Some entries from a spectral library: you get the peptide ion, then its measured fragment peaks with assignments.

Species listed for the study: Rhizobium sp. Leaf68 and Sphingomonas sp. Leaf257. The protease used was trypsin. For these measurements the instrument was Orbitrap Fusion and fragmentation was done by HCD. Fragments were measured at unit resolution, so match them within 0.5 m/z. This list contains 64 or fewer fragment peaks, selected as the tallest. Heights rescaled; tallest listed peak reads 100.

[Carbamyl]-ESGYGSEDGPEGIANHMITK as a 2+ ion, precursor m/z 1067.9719
peak_mz 136.1 y 13 id imm(Y); peak_mz 173.1 y 18 id b1+; peak_mz 175.1 y 13; peak_mz 181.0 y 17; peak_mz 248.1 y 23 id y2+; peak_mz 299.0 y 30 id b3-H2O+; peak_mz 317.0 y 39 id b3+; peak_mz 361.4 y 15; peak_mz 480.2 y 20 id b4+; peak_mz 492.2 y 29 id y4+;
peak_mz 537.2 y 14 id b5+; peak_mz 572.4 y 14; peak_mz 588.5 y 14; peak_mz 606.0 y 12; peak_mz 624.9 y 19; peak_mz 629.3 y 16 id y5+; peak_mz 634.3 y 34 id y12++; peak_mz 655.6 y 14; peak_mz 657.4 y 20; peak_mz 660.3 y 23;
peak_mz 672.4 y 16; peak_mz 678.7 y 15; peak_mz 696.3 y 17; peak_mz 717.0 y 13; peak_mz 718.4 y 17; peak_mz 737.5 y 18; peak_mz 739.8 y 18; peak_mz 743.4 y 17 id y6+; peak_mz 744.3 y 20; peak_mz 749.6 y 25;
peak_mz 762.4 y 18; peak_mz 794.1 y 15; peak_mz 799.9 y 23 id y15++; peak_mz 814.5 y 64 id y7+; peak_mz 815.5 y 15 id y7+ isotope; peak_mz 823.7 y 14; peak_mz 824.5 y 15; peak_mz 828.5 y 21 id y16++; peak_mz 834.1 y 24; peak_mz 837.0 y 15;
peak_mz 842.4 y 13; peak_mz 845.4 y 14; peak_mz 849.9 y 20; peak_mz 850.9 y 20; peak_mz 852.0 y 15; peak_mz 857.3 y 19; peak_mz 858.7 y 13; peak_mz 872.2 y 15; peak_mz 888.1 y 16; peak_mz 904.7 y 17;
peak_mz 927.6 y 13 id y8+; peak_mz 938.6 y 18 id y18++; peak_mz 943.4 y 17; peak_mz 972.6 y 14; peak_mz 980.9 y 14; peak_mz 982.2 y 100 id y19++; peak_mz 984.6 y 36 id y9+; peak_mz 985.7 y 16 id y9+ isotope; peak_mz 1024.6 y 13; peak_mz 1028.2 y 22;
peak_mz 1037.5 y 35; peak_mz 1046.7 y 50; peak_mz 1050.6 y 34; peak_mz 1059.6 y 62
Est. probability: 0.90